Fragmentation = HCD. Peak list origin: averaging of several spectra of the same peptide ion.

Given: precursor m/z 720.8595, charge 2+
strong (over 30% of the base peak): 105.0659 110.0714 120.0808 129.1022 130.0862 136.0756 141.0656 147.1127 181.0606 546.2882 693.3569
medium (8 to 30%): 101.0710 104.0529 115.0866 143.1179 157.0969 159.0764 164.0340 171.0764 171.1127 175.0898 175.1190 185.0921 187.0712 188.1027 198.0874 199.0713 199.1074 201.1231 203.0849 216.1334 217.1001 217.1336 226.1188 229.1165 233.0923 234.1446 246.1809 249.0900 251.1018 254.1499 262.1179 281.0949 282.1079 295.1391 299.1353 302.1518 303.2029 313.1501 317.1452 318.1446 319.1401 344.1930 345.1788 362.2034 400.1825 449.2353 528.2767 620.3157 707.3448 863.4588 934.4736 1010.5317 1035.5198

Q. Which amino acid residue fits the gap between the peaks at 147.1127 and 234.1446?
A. A difference of 87.0319 is observed; it matches serine (S), residue mass 87.0320.

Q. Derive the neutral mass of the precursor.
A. 1439.704 Da, i.e. (m/z − 1.00728) × 2.

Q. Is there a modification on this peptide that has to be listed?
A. Nope.

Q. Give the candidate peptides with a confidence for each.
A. SQTNFGIFPSQSK [99%]

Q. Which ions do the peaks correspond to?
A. 101.07 -> imm(Q), 120.08 -> imm(F), 129.10 -> y1-H2O, 130.09 -> y1-NH3, 147.11 -> y1, 188.10 -> a2, 198.09 -> b2-H2O, 199.07 -> b2-NH3, 216.13 -> y2-H2O, 234.14 -> y2, 295.14 -> PSQ-H2O internal, 299.14 -> b3-H2O, 313.15 -> PSQ internal, 317.15 -> b3, 319.14 -> NFG internal, 344.19 -> y3-H2O, 345.18 -> y3-NH3, 362.20 -> y3, 400.18 -> PSQS internal, 449.24 -> y4, 528.28 -> y5-H2O, 546.29 -> y5, 693.36 -> y6, 863.46 -> y8, 1010.53 -> y9

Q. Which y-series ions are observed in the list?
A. y1, y2, y3, y4, y5, y6, y8 and y9.